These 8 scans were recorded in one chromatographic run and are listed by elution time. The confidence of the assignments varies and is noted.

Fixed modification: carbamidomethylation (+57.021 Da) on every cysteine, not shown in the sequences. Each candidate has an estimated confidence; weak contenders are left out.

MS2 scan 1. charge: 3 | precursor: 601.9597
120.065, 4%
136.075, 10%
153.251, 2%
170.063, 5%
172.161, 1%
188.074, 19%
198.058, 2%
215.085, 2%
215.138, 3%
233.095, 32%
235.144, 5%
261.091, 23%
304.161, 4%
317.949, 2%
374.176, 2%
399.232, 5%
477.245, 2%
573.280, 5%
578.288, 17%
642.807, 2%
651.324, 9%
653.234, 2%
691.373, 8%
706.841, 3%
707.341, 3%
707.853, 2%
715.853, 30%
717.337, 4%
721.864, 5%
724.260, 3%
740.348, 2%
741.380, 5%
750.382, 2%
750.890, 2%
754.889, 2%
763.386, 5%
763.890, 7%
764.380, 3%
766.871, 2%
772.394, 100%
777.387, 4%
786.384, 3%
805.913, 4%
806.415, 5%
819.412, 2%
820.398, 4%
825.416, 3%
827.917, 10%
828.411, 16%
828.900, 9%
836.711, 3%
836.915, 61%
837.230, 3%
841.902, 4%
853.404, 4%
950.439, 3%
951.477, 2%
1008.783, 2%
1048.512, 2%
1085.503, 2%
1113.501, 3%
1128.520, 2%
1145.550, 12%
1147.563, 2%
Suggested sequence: MELERPGGNEITRGGST (confidence 99%)
Modifications: none
Share of listed intensity explained: 72%
Bond coverage: 10 of 16
Peak labels:
120.065 → y1
477.245 → y5
578.288 → y6
691.373 → y7
1048.512 → y11
1145.550 → y12
573.280 → y12 2+
651.324 → y13 2+
715.853 → y14 2+
772.394 → y15 2+
836.915 → y16 2+
261.091 → b2
374.176 → b3
1113.501 → b10
1128.520 → y12-NH3
706.841 → y14-H2O 2+
707.341 → y14-NH3 2+
763.386 → y15-H2O 2+
763.890 → y15-NH3 2+
827.917 → y16-H2O 2+
828.411 → y16-NH3 2+
233.095 → a2
1085.503 → a10
215.138 → int IT
399.232 → int LER

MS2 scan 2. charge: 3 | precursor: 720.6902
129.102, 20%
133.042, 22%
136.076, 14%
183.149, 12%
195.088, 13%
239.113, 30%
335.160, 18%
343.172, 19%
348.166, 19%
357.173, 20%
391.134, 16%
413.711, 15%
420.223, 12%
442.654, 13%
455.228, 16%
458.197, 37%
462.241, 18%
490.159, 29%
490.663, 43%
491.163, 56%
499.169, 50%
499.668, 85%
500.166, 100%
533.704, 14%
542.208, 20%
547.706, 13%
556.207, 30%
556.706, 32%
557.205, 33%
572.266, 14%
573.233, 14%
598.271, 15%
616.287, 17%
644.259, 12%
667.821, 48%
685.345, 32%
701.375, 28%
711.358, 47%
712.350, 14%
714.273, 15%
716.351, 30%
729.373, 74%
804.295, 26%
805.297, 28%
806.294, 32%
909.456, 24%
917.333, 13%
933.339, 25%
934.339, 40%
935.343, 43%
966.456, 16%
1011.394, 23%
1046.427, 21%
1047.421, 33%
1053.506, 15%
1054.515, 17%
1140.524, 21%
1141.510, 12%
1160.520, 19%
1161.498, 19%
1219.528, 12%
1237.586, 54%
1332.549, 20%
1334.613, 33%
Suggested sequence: IPRCTTPPPSSGPTYQCLK (confidence 99%)
Modifications: only the fixed ones
Share of listed intensity explained: 31%
Bond coverage: 9 of 18
Peak labels:
420.223 → y3
711.358 → y5
909.456 → y7
455.228 → y7 2+
966.456 → y8
1053.506 → y9
1140.524 → y10
1237.586 → y11
667.821 → y12 2+
716.351 → y13 2+
729.373 → b6
413.711 → b7 2+
462.241 → b8 2+
129.102 → y1-H2O
712.350 → b6-NH3
183.149 → a2
701.375 → a6
616.287 → int PRCTT
133.042 → C(cam) immonium
136.076 → Y immonium
1054.515 → y9 iso1

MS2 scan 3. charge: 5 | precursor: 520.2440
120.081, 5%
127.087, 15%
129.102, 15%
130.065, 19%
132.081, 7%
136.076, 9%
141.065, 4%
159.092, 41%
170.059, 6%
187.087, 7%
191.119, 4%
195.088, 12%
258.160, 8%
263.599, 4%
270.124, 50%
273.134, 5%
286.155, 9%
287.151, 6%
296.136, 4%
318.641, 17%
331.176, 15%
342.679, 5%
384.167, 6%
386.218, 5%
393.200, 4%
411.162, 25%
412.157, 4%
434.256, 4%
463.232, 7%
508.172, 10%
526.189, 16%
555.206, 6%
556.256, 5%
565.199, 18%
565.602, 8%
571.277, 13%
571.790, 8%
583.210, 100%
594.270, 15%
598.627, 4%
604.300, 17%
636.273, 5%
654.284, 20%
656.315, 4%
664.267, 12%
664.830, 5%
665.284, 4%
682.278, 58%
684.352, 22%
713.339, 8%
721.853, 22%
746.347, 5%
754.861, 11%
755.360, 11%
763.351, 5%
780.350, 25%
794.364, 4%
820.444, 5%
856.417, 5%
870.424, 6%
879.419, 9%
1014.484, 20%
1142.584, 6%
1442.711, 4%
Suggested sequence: unidentified

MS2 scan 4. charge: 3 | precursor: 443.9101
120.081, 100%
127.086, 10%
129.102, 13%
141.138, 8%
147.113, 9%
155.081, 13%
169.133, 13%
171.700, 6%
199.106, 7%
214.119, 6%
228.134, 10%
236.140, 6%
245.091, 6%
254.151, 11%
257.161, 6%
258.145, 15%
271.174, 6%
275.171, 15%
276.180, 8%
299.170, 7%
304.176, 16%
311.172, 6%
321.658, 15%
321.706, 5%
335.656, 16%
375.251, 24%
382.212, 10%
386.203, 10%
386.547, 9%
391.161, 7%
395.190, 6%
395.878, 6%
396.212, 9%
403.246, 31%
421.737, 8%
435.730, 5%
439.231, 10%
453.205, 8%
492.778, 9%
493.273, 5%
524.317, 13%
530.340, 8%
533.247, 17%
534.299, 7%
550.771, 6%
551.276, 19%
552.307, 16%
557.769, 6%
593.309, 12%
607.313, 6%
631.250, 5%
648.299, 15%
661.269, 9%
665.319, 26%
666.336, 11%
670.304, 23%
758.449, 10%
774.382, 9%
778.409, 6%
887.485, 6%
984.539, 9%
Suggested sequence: GPVQGIINFEQK (confidence 99%)
Modifications: none
Share of listed intensity explained: 48%
Bond coverage: 9 of 11
Peak labels:
147.113 → y1
275.171 → y2
551.276 → y4
665.319 → y5
778.409 → y6
155.081 → b2
254.151 → b3
382.212 → b4
439.231 → b5
552.307 → b6
129.102 → y1-H2O
257.161 → y2-H2O
258.145 → y2-NH3
386.203 → y3-H2O
648.299 → y5-NH3
236.140 → b3-H2O
534.299 → b6-H2O
127.086 → a2
524.317 → a6
228.134 → int VQ
299.170 → int QGI
391.161 → int NFE
120.081 → F immonium

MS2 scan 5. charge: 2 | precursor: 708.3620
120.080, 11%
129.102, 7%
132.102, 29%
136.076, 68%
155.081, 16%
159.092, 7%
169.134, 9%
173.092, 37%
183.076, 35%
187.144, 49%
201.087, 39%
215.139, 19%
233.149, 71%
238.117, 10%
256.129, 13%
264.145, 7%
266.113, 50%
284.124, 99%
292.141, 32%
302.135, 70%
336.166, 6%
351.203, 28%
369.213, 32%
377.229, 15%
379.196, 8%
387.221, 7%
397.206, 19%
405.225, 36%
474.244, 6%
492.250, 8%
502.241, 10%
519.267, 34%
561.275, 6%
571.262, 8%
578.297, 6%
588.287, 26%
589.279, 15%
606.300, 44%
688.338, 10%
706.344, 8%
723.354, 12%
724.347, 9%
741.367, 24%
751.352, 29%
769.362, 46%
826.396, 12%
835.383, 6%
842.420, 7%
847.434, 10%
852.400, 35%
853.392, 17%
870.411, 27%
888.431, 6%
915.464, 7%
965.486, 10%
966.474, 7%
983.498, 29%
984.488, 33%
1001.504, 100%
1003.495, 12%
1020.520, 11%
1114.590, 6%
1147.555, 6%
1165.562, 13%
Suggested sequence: EATIPGHLNSYTI (confidence 99%)
Modifications: none
Share of listed intensity explained: 63%
Bond coverage: 7 of 12
Peak labels:
132.102 → y1
233.149 → y2
847.434 → y7
1001.504 → y9
1114.590 → y10
201.087 → b2
302.135 → b3
1020.520 → b10
215.139 → y2-H2O
983.498 → y9-H2O
984.488 → y9-NH3
492.250 → y9-H2O 2+
183.076 → b2-H2O
284.124 → b3-H2O
397.206 → b4-H2O
688.338 → b7-H2O
915.464 → b9-H2O
1003.495 → b10-NH3
502.241 → b10-NH3 2+
1165.562 → b11-H2O
173.092 → a2
155.081 → int PG
292.141 → int PGH
369.213 → int TIPG
405.225 → int IPGH
519.267 → int PGHLN
606.300 → int PGHLNS
136.076 → Y immonium

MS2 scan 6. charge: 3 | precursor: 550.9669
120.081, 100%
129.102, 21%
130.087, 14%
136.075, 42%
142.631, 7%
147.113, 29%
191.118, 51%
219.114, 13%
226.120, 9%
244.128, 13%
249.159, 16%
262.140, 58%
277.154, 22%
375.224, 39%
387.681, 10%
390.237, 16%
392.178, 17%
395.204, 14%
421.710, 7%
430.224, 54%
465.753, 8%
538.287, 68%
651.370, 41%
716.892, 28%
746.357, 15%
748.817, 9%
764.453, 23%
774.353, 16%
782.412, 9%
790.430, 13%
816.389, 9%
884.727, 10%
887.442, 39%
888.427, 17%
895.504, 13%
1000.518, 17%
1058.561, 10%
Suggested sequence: AFSDRNT(-h2o)LIIYLDK (confidence 35%) or AFSD(-h2o)RNTLIIYLDK (confidence 25%) or AFS(-h2o)DRNTLIIYLDK (confidence 25%)
The fragments leave the site open.
Peak labels (top candidate):
147.113 → y1
262.140 → y2
375.224 → y3
538.287 → y4
651.370 → y5
764.453 → y6
716.892 → y12 2+
790.430 → y13 2+
219.114 → b2
774.353 → b7
387.681 → b7 2+
887.442 → b8
1000.518 → b9
129.102 → y1-H2O
130.087 → y1-NH3
244.128 → y2-H2O
191.118 → a2
746.357 → a7
249.159 → int IY-CO
277.154 → int IY
390.237 → int IIY
120.081 → F immonium
136.075 → Y immonium

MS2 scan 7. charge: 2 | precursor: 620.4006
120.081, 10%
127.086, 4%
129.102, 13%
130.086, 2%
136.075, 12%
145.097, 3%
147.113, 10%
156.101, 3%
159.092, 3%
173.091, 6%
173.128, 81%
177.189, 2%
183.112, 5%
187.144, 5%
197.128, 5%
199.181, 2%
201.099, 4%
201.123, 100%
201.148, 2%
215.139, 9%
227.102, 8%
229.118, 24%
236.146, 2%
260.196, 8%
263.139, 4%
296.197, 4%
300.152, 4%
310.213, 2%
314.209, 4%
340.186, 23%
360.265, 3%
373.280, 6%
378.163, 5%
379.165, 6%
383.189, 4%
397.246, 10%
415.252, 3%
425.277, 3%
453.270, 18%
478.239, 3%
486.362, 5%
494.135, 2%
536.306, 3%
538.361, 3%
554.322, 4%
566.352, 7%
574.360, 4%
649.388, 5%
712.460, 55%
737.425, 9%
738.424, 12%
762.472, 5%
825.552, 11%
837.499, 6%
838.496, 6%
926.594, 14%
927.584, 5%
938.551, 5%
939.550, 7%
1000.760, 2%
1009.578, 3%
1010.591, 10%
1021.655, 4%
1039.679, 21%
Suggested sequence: TVLTIPEIIIK (confidence 99%)
Modifications: none
Share of listed intensity explained: 68%
Bond coverage: 8 of 10
Peak labels:
147.113 → y1
260.196 → y2
373.280 → y3
486.362 → y4
712.460 → y6
825.552 → y7
926.594 → y8
1039.679 → y9
201.123 → b2
314.209 → b3
415.252 → b4
129.102 → y1-H2O
130.086 → y1-NH3
1021.655 → y9-H2O
183.112 → b2-H2O
296.197 → b3-H2O
397.246 → b4-H2O
173.128 → a2
187.144 → int LT-CO
197.128 → int LT-H2O
215.139 → int LT
227.102 → int PE
340.186 → int IPE
425.277 → int LTIP
453.270 → int IPEI
566.352 → int PEIII

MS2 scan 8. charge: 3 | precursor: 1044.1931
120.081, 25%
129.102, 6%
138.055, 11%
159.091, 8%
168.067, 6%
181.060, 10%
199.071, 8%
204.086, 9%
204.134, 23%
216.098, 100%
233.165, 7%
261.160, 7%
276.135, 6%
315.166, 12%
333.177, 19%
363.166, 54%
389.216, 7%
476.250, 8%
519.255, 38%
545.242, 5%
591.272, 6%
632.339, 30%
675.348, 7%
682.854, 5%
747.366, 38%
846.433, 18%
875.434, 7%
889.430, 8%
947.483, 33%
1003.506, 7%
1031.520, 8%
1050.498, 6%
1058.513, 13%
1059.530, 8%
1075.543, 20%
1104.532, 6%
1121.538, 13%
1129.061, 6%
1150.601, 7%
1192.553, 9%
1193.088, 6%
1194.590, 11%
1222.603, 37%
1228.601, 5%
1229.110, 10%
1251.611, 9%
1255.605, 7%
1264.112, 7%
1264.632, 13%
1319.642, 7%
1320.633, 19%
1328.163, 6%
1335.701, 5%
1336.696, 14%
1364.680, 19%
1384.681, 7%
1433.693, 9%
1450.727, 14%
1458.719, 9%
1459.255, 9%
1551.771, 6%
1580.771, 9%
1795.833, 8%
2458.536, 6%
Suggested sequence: SQFLQAAERYGINTTDIFQTVDLWEGK (confidence 99%)
Modifications: none
Share of listed intensity explained: 79%
Bond coverage: 23 of 26
Peak labels:
204.134 → y2
333.177 → y3
519.255 → y4
632.339 → y5
747.366 → y6
846.433 → y7
947.483 → y8
1075.543 → y9
1222.603 → y10
1335.701 → y11
1450.727 → y12
1551.771 → y13
1193.088 → y20 2+
1228.601 → y21 2+
1264.112 → y22 2+
1328.163 → y23 2+
1384.681 → y24 2+
216.098 → b2
363.166 → b3
476.250 → b4
675.348 → b6
875.434 → b8
1031.520 → b9
1194.590 → b10
1251.611 → b11
1364.680 → b12
682.854 → b12 2+
129.102 → y1-H2O
315.166 → y3-H2O
1058.513 → y9-NH3
1433.693 → y12-NH3
1255.605 → y22-NH3 2+
1319.642 → y23-NH3 2+
199.071 → b2-NH3
889.430 → b16-H2O 2+
1336.696 → a12
233.165 → int FL-CO
261.160 → int FL
276.135 → int QF
389.216 → int QFL
120.081 → F immonium
159.091 → W immonium
1229.110 → y21 2+ iso1

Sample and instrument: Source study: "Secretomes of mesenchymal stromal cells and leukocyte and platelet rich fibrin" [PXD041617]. Biological source: Homo sapiens. Conditioned media (48 h supplement-free culture or L-PRF), 3 kDa ultrafiltration, BCA assay, 10 µg protein trypsin digested; 0.5 µg peptides on Ultimate 3000 nano-LC with Orbitrap Exploris 480, label-free quantitation. Sample details: material: L-PRF conditioned medium; extract: conditioned medium, 3 kDa ultrafiltration. Digested with trypsin. The technique used to fragment the peptides was HCD.